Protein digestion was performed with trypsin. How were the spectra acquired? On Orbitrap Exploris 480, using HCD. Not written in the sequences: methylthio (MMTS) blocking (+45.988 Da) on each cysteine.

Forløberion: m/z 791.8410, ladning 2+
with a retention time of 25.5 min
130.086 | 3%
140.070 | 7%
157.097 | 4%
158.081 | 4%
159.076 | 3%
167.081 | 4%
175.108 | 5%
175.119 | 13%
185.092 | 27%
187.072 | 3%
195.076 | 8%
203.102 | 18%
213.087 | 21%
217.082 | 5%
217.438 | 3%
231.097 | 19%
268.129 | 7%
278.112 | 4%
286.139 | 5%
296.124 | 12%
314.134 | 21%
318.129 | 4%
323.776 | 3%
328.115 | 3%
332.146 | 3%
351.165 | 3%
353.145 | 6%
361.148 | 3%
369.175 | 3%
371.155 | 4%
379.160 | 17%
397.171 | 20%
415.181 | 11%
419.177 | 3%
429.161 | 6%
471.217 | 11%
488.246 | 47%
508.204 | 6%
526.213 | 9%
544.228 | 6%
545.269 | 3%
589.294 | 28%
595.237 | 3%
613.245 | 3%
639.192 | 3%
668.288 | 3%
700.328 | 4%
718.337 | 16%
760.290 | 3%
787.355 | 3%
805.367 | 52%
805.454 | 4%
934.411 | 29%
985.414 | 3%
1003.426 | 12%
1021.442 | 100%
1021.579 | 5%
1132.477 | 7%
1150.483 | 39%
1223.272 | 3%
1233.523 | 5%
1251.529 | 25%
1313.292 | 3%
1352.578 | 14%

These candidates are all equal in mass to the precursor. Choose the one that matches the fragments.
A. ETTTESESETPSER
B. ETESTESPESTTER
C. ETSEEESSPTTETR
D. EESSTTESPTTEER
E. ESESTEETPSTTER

A, which is ETTTESESETPSER. In terms of matched b and y ions, the counts are 12 for A, 3 for B, 4 for C, 2 for D and 2 for E.

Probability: 0.99
Explained peaks:
internal PS-CO: 157.097
internal PS-H2O: 167.081
y1: 175.119
internal PS: 185.092
a2: 203.102
b2-H2O: 213.087
internal ES: 217.082
b2: 231.097
internal TPS-H2O: 268.129
internal TPS: 286.139
b3-H2O: 314.134
internal TES: 318.129
b3: 332.146
b4-H2O: 415.181
internal TTES: 419.177
y4-NH3: 471.217
y4: 488.246
b5-H2O: 544.228
y5: 589.294
y6-H2O: 700.328
y6: 718.337
y7-H2O: 787.355
y7: 805.367
y8: 934.411
y9-H2O: 1003.426
y9: 1021.442
y10-H2O: 1132.477
y10: 1150.483
y11-H2O: 1233.523
y11: 1251.529
y12: 1352.578